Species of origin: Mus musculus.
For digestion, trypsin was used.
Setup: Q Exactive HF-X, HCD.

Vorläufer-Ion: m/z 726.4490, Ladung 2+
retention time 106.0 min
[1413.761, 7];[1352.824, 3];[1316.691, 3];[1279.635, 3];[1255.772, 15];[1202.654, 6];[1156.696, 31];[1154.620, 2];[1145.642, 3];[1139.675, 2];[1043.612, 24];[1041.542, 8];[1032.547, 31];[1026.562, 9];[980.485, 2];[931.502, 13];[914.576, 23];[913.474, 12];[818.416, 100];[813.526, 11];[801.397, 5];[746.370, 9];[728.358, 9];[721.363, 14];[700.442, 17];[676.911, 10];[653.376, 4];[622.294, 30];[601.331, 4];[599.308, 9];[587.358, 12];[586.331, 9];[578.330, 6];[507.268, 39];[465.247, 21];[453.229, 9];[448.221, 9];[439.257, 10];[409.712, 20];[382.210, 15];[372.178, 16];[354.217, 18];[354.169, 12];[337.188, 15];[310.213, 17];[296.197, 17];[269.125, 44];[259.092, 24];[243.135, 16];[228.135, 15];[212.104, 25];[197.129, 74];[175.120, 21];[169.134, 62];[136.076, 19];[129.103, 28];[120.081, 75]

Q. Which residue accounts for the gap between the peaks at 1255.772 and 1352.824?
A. Subtraction gives 97.052, which matches the residue mass of proline (P) (97.053).

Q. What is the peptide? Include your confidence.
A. VPVLETLIELVAR
Confidence: fairly confident, 90%
Runners-up: none

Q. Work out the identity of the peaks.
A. 169.134: a2, 175.120: y1, 197.129: b2, 296.197: b3, 310.213: internal PVL, 439.257: internal PVLE, 587.358: y5, 676.911: y12^2, 700.442: y6, 813.526: y7, 914.576: y8, 1043.612: y9, 1139.675: y10-NH3, 1156.696: y10, 1255.772: y11, 1352.824: y12

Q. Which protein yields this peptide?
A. Lysine-specific demethylase 5B (Kdm5b, Q80Y84), residues 1033 to 1045.

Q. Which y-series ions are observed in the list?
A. y1, y5, y6, y7, y8, y9, y10, y11 and y12.